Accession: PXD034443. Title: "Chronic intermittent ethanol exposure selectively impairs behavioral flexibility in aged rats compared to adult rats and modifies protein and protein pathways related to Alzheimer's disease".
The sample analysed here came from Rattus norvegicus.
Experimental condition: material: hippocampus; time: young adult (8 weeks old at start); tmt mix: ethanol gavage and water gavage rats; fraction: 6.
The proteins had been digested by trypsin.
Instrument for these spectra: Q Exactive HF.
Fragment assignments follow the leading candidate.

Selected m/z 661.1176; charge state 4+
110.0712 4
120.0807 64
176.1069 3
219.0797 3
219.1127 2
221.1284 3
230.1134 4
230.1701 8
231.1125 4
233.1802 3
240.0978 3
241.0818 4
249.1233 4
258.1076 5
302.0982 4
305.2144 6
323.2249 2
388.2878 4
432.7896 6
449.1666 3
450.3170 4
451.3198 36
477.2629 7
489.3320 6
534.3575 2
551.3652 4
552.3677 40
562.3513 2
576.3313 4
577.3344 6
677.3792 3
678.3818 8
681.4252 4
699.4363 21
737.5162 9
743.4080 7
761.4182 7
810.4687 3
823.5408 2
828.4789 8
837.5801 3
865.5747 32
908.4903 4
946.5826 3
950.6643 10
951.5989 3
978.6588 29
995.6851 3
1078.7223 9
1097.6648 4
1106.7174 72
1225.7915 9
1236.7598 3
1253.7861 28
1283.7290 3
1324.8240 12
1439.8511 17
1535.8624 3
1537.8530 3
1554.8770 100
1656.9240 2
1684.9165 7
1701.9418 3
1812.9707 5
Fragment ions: 451.3198: y1, 552.3677: y2, 699.4363: y3, 828.4789: y4, 737.5162: b1, 865.5747: b2, 978.6588: b3, 1106.7174: b4, 1253.7861: b5, 1324.8240: b6, 1439.8511: b7, 1554.8770: b8, 534.3575: y2-H2O, 681.4252: y3-H2O, 810.4687: y4-H2O, 1236.7598: b5-NH3, 1537.8530: b8-NH3, 837.5801: a2, 950.6643: a3, 1078.7223: a4, 1225.7915: a5, 219.1127: int. FA, 221.1284: int. FT-CO, 230.1134: int. QE-CO, 231.1125: int. FT-H2O, 240.0978: int. QE-H2O, 249.1233: int. FT, 258.1076: int. QE, 302.0982: int. ADD, 449.1666: int. FADD, 120.0807: Imm-F, 305.2144: cleaved tag
Rank 1: [+304.2071]-K[+304.2071]QIQFADDMQEFTK[+304.2071]
Reliability: 99%
Competing matches: none found
Modified residues: a TMTpro tag on the N-terminus, a TMTpro tag on K1 and a TMTpro tag on K14
Molecular formula: C100[13C]21H192N22[15N]6O34S
Precursor mass error: +0.4 ppm
Explained intensity: 80%
Bonds covered: 12 of 13
Species: Rattus norvegicus
Stretches of unproven order: M9-Q10